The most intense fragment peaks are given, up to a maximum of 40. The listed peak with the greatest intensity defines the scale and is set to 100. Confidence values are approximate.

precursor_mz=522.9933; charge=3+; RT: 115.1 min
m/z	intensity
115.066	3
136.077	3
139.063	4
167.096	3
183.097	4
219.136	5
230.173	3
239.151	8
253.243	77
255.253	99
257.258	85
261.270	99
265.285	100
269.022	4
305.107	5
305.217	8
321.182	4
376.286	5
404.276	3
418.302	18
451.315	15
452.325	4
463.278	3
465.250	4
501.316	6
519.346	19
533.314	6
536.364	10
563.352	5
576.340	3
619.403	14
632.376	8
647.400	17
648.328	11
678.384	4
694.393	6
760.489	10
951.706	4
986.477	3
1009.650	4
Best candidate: [TMTpro]-LTQLINEK[TMTpro] 0.90
Monoisotopic mass: 1565.9638 Da; Precursor mass error: -3.6 ppm; Share of listed intensity explained: 14%; Cleavages seen: 6 of 7; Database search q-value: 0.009; Order not fixed by the main ion series: N6-E7
Identified fragments: 451.315 -> y1, 694.393 -> y3, 418.302 -> b1, 519.346 -> b2, 647.400 -> b3, 760.489 -> b4, 619.403 -> a3

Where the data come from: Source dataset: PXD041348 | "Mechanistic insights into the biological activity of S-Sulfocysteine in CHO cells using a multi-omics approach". The biological source of the sample is Cricetulus griseus. Sample details: run type: fraction series; strain: CHO-K1 GS; material: cells; extract: tryptic peptides, high pH reversed-phase fraction; fraction: fraction 3. Protease for the digest: trypsin. What were the spectra measured on? timsTOF Pro.